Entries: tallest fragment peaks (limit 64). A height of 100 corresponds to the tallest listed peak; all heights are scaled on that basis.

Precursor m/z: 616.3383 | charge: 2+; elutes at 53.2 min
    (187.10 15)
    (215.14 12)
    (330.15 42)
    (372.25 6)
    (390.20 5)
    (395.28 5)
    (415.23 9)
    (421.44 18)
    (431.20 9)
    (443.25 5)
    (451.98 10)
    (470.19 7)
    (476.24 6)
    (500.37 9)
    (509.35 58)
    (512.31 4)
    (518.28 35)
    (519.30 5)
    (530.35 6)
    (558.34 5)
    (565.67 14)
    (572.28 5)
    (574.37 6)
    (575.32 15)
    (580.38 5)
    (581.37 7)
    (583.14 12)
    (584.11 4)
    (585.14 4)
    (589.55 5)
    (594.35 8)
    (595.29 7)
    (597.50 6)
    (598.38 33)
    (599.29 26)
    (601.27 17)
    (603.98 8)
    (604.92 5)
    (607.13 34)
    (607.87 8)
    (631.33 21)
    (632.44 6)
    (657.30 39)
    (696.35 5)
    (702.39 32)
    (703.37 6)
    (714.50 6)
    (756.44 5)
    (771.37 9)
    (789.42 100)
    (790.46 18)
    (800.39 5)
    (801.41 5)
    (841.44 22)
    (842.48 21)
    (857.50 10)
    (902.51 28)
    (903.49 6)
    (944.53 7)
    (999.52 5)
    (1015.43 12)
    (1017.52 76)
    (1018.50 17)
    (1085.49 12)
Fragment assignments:
431.20 → y3+
518.28 → y4+
631.33 → y5+
702.39 → y6+
789.42 → y7+
395.28 → y7++
902.51 → y8+
451.98 → y8++
1017.52 → y9+
509.35 → y9++
215.14 → b2+
330.15 → b3+
443.25 → b4+
530.35 → b5+
601.27 → b6+
714.50 → b7+
801.41 → b8+
1085.49 → b10+
771.37 → y7-H2O+
999.52 → y9-H2O+
512.31 → b5-H2O+
696.35 → b7-H2O+
187.10 → a2+
415.23 → a4+
500.37 → y9-H2O++ or y4-H2O+
607.13 → precursor-H2O++
519.30 → y4+ iso1
632.44 → y5+ iso1
703.37 → y6+ iso1
790.46 → y7+ iso1
903.49 → y8+ iso1
1018.50 → y9+ iso1
Interpretation: TLDISAISFHK
Estimated confidence: very strong, 99%
Modifications: none; Chemical formula: C56H90N14O17; Monoisotopic mass: 1230.6608 Da; Explained intensity: 65%; Backbone bonds with an ion: 8 of 10; Order not shown by the fragments: T1-L2, F9-H10

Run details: Protease: trypsin. Which instrument and fragmentation? LTQ Orbitrap Velos and CID. Fragments were measured at unit resolution, so match them within 0.5 m/z.